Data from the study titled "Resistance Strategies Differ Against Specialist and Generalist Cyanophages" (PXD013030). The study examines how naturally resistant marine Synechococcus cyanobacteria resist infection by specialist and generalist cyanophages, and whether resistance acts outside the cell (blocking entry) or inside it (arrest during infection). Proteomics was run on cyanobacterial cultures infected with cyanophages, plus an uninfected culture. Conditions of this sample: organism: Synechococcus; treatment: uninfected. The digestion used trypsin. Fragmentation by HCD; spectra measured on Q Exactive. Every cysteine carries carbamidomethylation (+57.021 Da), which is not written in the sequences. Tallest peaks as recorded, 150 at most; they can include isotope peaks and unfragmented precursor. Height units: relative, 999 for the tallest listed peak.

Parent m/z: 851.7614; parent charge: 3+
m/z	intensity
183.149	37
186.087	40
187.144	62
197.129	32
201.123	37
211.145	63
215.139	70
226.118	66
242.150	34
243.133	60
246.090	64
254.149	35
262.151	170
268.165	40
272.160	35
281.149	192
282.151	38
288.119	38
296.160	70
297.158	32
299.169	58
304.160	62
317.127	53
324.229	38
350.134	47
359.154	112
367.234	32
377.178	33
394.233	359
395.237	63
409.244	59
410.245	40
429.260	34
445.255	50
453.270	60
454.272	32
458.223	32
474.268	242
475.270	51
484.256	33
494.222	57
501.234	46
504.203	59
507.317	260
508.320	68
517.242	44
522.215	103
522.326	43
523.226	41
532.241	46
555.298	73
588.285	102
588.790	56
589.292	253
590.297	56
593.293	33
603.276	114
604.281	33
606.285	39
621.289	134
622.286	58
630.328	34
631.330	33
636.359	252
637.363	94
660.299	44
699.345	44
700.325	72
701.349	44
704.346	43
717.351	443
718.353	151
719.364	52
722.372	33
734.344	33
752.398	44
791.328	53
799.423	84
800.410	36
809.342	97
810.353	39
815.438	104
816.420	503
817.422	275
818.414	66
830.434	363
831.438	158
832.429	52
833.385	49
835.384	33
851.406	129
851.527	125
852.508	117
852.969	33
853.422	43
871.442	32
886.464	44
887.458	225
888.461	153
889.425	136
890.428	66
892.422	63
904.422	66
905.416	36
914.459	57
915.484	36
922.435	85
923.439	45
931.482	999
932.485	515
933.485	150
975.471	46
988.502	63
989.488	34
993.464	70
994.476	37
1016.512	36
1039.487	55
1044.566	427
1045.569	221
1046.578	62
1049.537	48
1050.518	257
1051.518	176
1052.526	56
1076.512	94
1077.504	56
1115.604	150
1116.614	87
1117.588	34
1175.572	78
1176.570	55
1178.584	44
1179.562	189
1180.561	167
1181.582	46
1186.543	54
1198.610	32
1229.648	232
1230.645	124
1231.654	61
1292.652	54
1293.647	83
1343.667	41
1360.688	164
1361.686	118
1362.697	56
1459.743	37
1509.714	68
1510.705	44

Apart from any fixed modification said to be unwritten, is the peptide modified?
Nope.

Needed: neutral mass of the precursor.
2552.262 Da, calculated as (m/z − 1.00728) × 3.

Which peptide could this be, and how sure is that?
ATADYVGMLATVMNAITLQDGLER
Probability correct: 99%

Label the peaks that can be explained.
int. NA (186.087) | int. IT-CO (187.144) | int. IT-H2O (197.129) | int. TV (201.123) | int. IT (215.139) | b3-H2O (226.118) | int. LQ (242.150) | int. LE (243.133) | int. MN (246.090) | int. ATV-H2O (254.149) | int. ATV (272.160) | int. TAD (288.119) | int. NAI (299.169) | y2 (304.160) | int. MNA (317.127) | int. ADY (350.134) | b4 (359.154) | int. TLQD (458.223) | y4 (474.268) | y4 13C (475.270) | a5 (494.222) | b5-H2O (504.203) | b5 (522.215) | y5 (589.292) | y5 13C (590.297) | a6 (593.293) | b6-H2O (603.276) | b6-H2O 13C (604.281) | b6 (621.289) | b7-H2O (660.299) | y6-H2O (699.345) | y6-NH3 (700.325) | y6 (717.351) | y6 13C (718.353) | b8-H2O (791.328) | b8 (809.342) | b8 13C (810.353) | y15^2 (816.420) | y7 (830.434) | y7 13C (831.438) | b9-H2O (904.422) | y8-NH3 (914.459) | b9 (922.435) | b9 13C (923.439) | y8 (931.482) | y8 13C (932.485) | y8 13C2 (933.485) | b10-H2O (975.471) | b10 (993.464) | b10 13C (994.476) | y19^2 (1016.512) | y9 (1044.566) | y9 13C (1045.569) | y9 13C2 (1046.578) | b11-H2O (1076.512) | y10 (1115.604) | y10 13C (1116.614) | b12-H2O (1175.572) | b12-H2O 13C (1176.570) | y11 (1229.648) | y11 13C (1230.645) | y11 13C2 (1231.654) | y12-NH3 (1343.667) | y12 (1360.688) | y12 13C (1361.686) | y12 13C2 (1362.697) | y13 (1459.743) | b15 (1509.714) | b15 13C (1510.705)

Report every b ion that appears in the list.
b4, b5, b6, b8, b9, b10 and b15.

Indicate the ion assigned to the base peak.
Identity of m/z 931.482: y8 - the last 8 residues (TLQDGLER), charge 1+.